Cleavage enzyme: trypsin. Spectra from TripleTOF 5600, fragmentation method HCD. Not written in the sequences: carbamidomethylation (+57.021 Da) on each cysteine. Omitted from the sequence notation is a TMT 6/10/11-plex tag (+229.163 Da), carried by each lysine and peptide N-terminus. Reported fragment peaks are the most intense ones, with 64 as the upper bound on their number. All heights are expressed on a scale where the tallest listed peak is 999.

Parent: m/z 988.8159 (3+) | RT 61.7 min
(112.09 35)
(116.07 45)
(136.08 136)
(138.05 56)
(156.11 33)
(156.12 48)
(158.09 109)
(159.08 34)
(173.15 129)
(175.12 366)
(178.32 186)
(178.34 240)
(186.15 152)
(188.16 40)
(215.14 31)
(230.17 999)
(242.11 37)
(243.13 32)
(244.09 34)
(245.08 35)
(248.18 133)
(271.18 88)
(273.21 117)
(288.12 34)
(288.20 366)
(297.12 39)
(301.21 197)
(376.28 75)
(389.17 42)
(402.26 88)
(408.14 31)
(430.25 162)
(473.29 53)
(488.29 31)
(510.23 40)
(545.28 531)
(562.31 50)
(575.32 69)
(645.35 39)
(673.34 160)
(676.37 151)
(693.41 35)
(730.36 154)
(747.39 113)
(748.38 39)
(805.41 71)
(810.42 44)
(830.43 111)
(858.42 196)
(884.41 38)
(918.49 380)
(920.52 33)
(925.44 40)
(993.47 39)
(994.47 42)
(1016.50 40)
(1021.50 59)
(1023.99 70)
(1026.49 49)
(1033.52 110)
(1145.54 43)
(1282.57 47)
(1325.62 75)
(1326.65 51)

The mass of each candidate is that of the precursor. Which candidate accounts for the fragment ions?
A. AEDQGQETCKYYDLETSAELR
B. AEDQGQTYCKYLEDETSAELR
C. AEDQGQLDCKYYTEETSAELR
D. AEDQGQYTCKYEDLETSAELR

Candidate D.

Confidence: high
Marked peaks: 112.09 [immonium R-NH3], 136.08 [immonium Y], 158.09 [y1-NH3+], 159.08 [SA internal], 175.12 [y1+], 215.14 [LE-CO internal], 230.17 [cleaved tag], 243.13 [LE internal], 244.09 [DQ internal], 245.08 [ED internal], 271.18 [y2-NH3+], 273.21 [a1+], 288.12 [SAE internal], 288.20 [y2+], 301.21 [b1+], 389.17 [ETSA internal], 402.26 [a2+], 408.14 [YED internal], 430.25 [b2+], 488.29 [y4+], 545.28 [b3+], 575.32 [y5+], 645.35 [a4+], 673.34 [b4+], 676.37 [y6+], 730.36 [b5+], 805.41 [y7+], 830.43 [a6+], 858.42 [b6+], 918.49 [y8+], 1016.50 [y9-NH3+], 1021.50 [b7+], 1023.99 [b13++], 1033.52 [y9+], 1145.54 [y10-NH3+], 1282.57 [b9+], 1325.62 [y11+]